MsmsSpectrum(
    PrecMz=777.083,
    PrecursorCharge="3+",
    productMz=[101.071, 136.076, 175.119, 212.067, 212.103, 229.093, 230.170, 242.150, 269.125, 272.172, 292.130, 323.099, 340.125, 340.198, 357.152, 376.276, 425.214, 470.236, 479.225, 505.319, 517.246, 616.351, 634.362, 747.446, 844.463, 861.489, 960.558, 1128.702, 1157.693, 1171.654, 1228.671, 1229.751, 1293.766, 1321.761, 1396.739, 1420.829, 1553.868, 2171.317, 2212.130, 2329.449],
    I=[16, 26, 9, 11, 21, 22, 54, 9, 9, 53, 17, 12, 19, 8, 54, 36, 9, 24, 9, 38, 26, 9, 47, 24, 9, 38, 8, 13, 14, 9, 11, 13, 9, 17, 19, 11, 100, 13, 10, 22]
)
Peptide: NNQLVAGYLQGPNVNLEEK(+229.16)
Reliability: very strong
Calculated mass: 2328.2277 Da
Explained intensity: 59%
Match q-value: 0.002
Species: Homo sapiens
Neutral mass: 2328.227 Da
Order not fixed by the main ion series: V5-Q10, P12-N13
Matched peaks:
101.07: imm. Q
136.08: imm. Y
212.07: b(2)-NH3
212.10: PN internal
229.09: b(2)
230.17: cleaved tag
242.15: QL internal
269.13: GPN internal
292.13: AGY internal
340.13: b(3)-NH3
357.15: b(3)
376.28: y(1)
425.21: PNVN internal
470.24: b(4)
505.32: y(2)
616.35: y(3)-H2O
634.36: y(3)
747.45: y(4)
844.46: y(5)-NH3
861.49: y(5)
960.56: y(6)
1171.65: y(8)
1228.67: y(9)

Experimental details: Sample origin: Homo sapiens. Sample details: material: esophageal biopsy; multiplexed: Barrett's esophagus, paired adjacent normal and non-Barrett's control biopsies. Digestion of the proteins employed trypsin. Source instrument: Q Exactive HF-X. Fragments with a clear isotope pattern were recalculated as singly charged ions.